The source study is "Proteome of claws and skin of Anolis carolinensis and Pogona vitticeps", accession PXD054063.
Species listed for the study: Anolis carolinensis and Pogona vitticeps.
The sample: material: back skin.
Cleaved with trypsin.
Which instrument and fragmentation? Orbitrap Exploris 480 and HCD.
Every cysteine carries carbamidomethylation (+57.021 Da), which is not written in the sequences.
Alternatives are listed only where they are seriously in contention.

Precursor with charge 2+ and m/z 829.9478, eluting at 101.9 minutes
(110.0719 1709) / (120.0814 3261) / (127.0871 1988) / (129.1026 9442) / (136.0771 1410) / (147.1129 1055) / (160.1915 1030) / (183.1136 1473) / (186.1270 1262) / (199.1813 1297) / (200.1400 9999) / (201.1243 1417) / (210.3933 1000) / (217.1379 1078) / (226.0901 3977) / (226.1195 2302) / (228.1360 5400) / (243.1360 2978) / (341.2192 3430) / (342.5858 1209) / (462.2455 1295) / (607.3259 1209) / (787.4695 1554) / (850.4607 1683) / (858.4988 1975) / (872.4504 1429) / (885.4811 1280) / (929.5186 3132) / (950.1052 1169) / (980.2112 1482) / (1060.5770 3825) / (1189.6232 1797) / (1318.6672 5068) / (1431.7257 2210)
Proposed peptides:
1. NLIEEMAALDEVIAK - 90%
Chemical formula: C72H123N17O25S
Precursor mass error: +12.9 ppm
Share of listed intensity explained: 62%
Bond coverage: 8 of 14
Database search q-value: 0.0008
Observed mass: 1657.881 Da
Residues the ladder does not order: N1-L2, L9-A14
Explained peaks: y1-H2O 129.1026, y1 147.1129, a2 200.1400, y2-NH3 201.1243, b2 228.1360, internal IE 243.1360, b3 341.2192, y7 787.4695, y8 858.4988, y9 929.5186, y10 1060.5770, y11 1189.6232, y12 1318.6672, y13 1431.7257